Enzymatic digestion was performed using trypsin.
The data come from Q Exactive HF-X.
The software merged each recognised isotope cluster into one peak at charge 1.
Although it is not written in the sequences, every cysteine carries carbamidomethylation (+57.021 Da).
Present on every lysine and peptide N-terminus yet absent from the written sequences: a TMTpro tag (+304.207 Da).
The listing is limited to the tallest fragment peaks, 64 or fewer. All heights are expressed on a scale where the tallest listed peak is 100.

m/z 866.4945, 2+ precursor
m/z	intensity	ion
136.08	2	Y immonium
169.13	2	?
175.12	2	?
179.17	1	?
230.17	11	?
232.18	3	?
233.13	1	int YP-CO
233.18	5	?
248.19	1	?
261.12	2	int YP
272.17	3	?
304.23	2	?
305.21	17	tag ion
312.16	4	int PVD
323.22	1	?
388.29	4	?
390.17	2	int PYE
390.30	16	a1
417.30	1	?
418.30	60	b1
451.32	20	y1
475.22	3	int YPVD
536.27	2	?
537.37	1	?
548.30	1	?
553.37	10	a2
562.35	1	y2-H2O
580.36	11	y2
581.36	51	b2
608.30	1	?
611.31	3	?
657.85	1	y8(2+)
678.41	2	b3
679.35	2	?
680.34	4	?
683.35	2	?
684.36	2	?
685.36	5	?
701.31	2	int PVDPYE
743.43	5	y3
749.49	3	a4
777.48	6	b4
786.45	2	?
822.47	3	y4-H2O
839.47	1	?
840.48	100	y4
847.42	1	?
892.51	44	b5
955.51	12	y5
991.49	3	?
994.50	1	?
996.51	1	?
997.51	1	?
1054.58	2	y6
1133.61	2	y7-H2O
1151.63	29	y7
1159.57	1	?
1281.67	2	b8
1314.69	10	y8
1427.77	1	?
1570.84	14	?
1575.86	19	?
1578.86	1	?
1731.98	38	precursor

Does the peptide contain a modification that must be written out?
None to report.

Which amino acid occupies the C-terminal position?
Lysine, symbol K.

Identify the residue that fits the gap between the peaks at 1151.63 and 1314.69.
Observed 163.06, residue mass 163.06, matched to tyrosine (Y).

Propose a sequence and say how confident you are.
LYPVDPYEK - 0.99